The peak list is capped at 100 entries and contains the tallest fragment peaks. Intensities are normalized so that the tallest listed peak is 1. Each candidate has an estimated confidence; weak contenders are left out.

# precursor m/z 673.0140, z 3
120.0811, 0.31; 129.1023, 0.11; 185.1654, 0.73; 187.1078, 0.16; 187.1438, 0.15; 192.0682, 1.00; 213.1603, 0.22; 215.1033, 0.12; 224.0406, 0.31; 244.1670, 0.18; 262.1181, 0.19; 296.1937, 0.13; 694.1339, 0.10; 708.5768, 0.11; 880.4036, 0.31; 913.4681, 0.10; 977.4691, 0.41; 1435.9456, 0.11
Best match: IVTLEGDVVNPGGSM[Oxidation]TGGAVK 60%; or none of these 40%
Observed mass: 2016.020 Da
Fragment assignments: 129.1023 -> y1-H2O, 185.1654 -> a2, 213.1603 -> b2, 296.1937 -> b3-H2O, 880.4036 -> y10, 913.4681 -> y11-CH4SO, 977.4691 -> y11

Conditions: The origin of the sample is Bacillus subtilis subsp. subtilis str. 168. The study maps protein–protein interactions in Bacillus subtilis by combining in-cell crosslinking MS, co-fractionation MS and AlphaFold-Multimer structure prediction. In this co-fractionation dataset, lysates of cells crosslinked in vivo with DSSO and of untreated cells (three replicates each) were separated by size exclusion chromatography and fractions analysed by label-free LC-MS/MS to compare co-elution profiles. Sample conditions: strain: 168. Enzyme: trypsin. Note that the instrument was Q Exactive.